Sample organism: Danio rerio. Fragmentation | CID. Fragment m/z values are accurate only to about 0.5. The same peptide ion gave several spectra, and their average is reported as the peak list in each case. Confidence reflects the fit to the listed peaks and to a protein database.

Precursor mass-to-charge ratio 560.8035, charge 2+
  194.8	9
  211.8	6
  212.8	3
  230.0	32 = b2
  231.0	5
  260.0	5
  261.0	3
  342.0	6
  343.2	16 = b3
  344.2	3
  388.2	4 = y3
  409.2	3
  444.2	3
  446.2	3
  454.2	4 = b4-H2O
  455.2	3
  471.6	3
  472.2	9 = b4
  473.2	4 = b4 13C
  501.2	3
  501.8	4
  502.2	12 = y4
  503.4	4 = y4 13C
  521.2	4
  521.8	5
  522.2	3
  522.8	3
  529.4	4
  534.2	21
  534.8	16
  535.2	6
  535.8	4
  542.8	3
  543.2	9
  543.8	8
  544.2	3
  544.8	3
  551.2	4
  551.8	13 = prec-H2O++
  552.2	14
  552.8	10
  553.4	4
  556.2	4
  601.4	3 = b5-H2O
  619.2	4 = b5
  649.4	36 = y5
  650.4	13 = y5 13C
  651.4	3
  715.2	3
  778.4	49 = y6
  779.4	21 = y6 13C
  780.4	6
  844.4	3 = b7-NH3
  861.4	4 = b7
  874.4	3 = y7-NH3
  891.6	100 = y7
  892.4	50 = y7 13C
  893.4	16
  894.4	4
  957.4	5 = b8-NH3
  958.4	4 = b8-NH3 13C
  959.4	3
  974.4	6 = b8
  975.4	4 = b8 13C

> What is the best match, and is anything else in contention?
TQLEFNQIK (prob. 0.99)

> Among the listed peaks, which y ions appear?
y3, y4, y5, y6 and y7.

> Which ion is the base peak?
m/z 891.6 represents y7, namely the last 7 residues (LEFNQIK), charge 1+.

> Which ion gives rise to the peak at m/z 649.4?
m/z 649.4 = y5; the last 5 residues (FNQIK), charge 1+.

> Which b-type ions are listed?
b2, b3, b4, b5, b7 and b8.